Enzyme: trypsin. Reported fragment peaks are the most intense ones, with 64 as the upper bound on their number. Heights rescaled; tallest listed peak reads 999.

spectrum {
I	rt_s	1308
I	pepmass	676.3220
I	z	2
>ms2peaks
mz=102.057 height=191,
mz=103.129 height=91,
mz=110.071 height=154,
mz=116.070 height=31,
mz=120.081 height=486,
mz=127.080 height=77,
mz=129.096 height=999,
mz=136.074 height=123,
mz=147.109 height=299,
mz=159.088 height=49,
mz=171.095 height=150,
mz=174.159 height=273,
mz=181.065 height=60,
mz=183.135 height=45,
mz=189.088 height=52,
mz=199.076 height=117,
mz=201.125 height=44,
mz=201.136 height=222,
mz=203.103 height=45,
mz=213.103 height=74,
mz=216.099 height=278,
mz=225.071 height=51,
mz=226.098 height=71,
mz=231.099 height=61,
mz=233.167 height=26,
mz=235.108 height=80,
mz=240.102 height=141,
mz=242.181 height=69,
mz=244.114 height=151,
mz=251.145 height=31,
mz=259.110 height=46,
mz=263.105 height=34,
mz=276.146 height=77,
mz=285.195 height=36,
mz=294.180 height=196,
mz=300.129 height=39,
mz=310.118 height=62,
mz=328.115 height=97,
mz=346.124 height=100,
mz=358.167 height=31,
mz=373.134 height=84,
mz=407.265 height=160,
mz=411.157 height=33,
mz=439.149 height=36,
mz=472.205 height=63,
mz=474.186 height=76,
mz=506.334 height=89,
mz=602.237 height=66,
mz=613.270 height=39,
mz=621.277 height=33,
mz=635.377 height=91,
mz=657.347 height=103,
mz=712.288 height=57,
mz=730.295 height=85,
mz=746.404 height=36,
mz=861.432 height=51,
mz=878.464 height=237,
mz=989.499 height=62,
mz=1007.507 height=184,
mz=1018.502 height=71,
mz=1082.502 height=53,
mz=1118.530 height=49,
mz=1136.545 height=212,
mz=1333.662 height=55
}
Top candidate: TNEENEEVLFK [99%]
Error: -0.6 ppm
Intensity explained: 34%
Cleavages seen: 7 of 10
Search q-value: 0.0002
Stretches of unproven order: T1-N2, N5-E6, F10-K11
Ion assignments: imm F 120.081; b2 216.099; y2 294.180; b3-NH3 328.115; NEE internal 373.134; y3 407.265; NEEV internal 472.205; b4 474.186; y4 506.334; y5 635.377; y6-H2O 746.404; y7-NH3 861.432; y7 878.464; y8-H2O 989.499; y8 1007.507; y9-H2O 1118.530; y9 1136.545